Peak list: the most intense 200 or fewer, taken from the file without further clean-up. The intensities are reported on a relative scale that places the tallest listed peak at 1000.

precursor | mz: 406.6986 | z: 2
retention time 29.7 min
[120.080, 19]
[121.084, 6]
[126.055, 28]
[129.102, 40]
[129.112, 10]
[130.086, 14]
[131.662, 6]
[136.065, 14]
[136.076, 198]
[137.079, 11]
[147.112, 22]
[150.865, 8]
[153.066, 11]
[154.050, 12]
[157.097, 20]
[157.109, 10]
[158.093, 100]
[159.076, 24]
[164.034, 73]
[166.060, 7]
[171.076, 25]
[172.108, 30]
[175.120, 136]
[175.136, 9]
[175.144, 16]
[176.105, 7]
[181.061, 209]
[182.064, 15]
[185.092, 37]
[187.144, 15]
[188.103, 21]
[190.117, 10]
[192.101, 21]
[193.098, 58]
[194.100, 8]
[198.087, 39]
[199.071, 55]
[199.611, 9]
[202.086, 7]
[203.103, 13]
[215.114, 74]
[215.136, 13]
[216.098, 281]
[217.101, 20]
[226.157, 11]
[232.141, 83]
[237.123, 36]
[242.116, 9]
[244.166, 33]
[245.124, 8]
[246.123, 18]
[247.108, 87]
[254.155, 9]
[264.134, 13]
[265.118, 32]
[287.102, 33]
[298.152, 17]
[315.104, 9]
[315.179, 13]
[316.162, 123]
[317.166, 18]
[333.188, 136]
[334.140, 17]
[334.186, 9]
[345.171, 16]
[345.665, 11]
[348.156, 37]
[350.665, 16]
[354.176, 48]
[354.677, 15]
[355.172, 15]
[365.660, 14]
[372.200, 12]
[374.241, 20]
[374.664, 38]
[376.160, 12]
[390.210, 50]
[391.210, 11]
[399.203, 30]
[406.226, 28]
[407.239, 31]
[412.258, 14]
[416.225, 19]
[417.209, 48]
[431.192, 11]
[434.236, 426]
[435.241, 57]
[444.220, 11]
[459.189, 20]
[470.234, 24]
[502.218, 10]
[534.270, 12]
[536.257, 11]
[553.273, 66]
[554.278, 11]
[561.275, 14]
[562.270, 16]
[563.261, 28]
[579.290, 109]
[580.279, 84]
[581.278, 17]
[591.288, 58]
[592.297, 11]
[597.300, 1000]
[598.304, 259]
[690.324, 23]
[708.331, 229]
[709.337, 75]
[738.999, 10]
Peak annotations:
136.076  Imm-Y
137.079  Imm-Y isotope
157.109  y1-H2O
158.093  y1-NH3
159.076  internal TG
175.120  y1
185.092  internal TT-H2O
188.103  a2
198.087  b2-H2O
199.071  b2-NH3
203.103  internal TT
215.114  y2-NH3
216.098  b2
217.101  b2 isotope
232.141  y2
237.123  internal YT-CO
247.108  internal YT-H2O
265.118  internal YT
315.179  y3-H2O
316.162  y3-NH3
317.166  y3-NH3 isotope
333.188  y3
354.176  y6-H2O++
354.677  y6-H2O++ isotope
416.225  y4-H2O
417.209  y4-NH3
434.236  y4
435.241  y4 isotope
579.290  y5-H2O
580.279  y5-NH3
581.278  y5-NH3 isotope
597.300  y5
598.304  y5 isotope
708.331  y6-NH3
709.337  y6-NH3 isotope
Best candidate: SQYTTGR - firm
Modified residues: none
Explained intensity: 71%
Backbone bonds with an ion: 5 of 6
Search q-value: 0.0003
Protein match: DNA replication licensing factor MCM7 (MCM7, P33993)
Location: 401-407
Order not fixed by the main ion series: S1-Q2

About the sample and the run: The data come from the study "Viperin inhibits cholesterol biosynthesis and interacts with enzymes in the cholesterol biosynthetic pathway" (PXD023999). The sample was taken from Homo sapiens. The study asks how the antiviral protein viperin affects cholesterol biosynthesis and which proteins it binds. FLAG-tagged viperin or empty vector was expressed in HEK293T cells, and anti-FLAG immunoprecipitates were analysed by label-free proteomics in triplicate to define the viperin interactome. The sample: strain: HEK293T; material: cells; genotype: 3x-FLAG-viperin overexpression; treatment: anti-FLAG pull-down; extract: anti-FLAG immunoprecipitation. The proteins had been digested by trypsin. Instrument: Orbitrap Fusion; fragmentation: HCD.